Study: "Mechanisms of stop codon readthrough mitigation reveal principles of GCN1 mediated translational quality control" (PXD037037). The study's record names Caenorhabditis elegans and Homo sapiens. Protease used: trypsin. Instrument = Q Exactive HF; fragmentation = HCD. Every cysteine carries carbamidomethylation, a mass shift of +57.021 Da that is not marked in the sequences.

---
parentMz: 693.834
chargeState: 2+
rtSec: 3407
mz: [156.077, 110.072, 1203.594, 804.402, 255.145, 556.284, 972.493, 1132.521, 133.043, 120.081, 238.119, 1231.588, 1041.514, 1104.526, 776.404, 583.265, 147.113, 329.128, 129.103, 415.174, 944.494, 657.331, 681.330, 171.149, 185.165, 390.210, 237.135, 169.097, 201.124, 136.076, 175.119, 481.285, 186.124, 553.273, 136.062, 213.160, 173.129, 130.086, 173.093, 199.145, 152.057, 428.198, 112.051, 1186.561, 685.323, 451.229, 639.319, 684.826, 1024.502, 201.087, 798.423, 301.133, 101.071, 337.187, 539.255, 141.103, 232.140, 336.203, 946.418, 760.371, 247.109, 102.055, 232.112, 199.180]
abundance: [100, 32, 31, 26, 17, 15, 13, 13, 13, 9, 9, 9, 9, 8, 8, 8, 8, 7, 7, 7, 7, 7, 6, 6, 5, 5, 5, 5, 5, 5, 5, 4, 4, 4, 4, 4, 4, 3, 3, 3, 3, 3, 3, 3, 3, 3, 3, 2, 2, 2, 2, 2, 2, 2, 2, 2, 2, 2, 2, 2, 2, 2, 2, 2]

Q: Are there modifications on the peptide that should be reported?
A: No reportable modification.

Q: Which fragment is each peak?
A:
- 156.08: y1
- 255.15: y2
- 415.17: y3
- 583.27: y5
- 946.42: y8
- 556.28: b5
- 657.33: b6
- 804.40: b7
- 451.23: b8^2
- 972.49: b9
- 1132.52: b10
- 1231.59: b11
- 237.14: y2-H2O
- 539.26: b5-NH3
- 639.32: b6-H2O
- 776.40: a7
- 944.49: a9
- 1104.53: a10
- 1203.59: a11
- 684.83: precursor-H2O^2
- 685.32: precursor-NH3^2
- 141.10: internal PA-CO
- 169.10: internal PA
- 329.13: internal PAC
- 428.20: internal PACV
- 110.07: imm H
- 120.08: imm F
- 133.04: imm C(cam)

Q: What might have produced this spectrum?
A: RANVDTFPACVH [0.99]

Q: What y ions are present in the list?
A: y1, y2, y3, y5 and y8.

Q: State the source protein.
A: Large ribosomal subunit protein uL16 (rpl-10L, Q09533, Caenorhabditis elegans), residues 40 to 51.

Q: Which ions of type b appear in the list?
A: b5, b6, b7, b8, b9, b10 and b11.

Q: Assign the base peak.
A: m/z 156.077, ion y1, the last residue (H), charge 1+.